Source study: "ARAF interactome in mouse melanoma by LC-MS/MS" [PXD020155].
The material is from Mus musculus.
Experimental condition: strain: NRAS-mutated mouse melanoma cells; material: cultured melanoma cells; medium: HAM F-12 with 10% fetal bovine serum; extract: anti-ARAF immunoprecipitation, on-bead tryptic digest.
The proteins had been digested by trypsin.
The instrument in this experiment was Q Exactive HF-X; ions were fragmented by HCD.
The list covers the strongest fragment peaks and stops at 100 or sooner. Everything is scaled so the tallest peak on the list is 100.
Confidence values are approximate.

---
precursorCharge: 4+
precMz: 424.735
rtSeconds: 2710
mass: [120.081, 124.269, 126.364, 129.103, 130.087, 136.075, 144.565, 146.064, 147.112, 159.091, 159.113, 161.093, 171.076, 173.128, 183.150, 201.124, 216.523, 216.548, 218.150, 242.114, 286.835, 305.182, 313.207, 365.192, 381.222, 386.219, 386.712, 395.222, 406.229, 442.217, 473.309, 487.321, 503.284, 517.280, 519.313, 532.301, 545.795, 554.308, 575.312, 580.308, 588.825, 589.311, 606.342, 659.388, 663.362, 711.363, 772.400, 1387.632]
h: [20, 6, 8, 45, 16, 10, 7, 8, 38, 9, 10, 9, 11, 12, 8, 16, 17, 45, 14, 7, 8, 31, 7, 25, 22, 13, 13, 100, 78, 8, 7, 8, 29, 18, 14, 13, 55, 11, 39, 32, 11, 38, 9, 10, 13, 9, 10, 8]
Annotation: 147.112 -> y1 +K | 218.150 -> y2 +A | 305.182 -> y3 +S | 406.229 -> y4 +T | 519.313 -> y5 +I | 606.342 -> y6 +S | 663.362 -> y7 +G | 395.222 -> b6^2 | 517.280 -> b8^2 +PF | 545.795 -> b9^2 +G | 589.311 -> b10^2 +S | 129.103 -> y1-H2O | 130.087 -> y1-NH3 | 201.124 -> y2-NH3 | 772.400 -> b6-NH3 | 386.219 -> b6-H2O^2 | 386.712 -> b6-NH3^2 | 580.308 -> b10-H2O^2 | 313.207 -> int(RR) | 120.081 -> F immonium
Match: LRREFSPFGSITSAK
Confidence: 0.99
Theoretical neutral mass: 1694.9104 Da | Matched intensity: 61% | Backbone bonds with an ion: 8 of 14 | Protein: Polyadenylate-binding protein (Pabpc4, Q6PHQ9) | Organism: Mus musculus | Observed mass: 1694.911 Da | Order taken from the database: L1-S6, P7-F8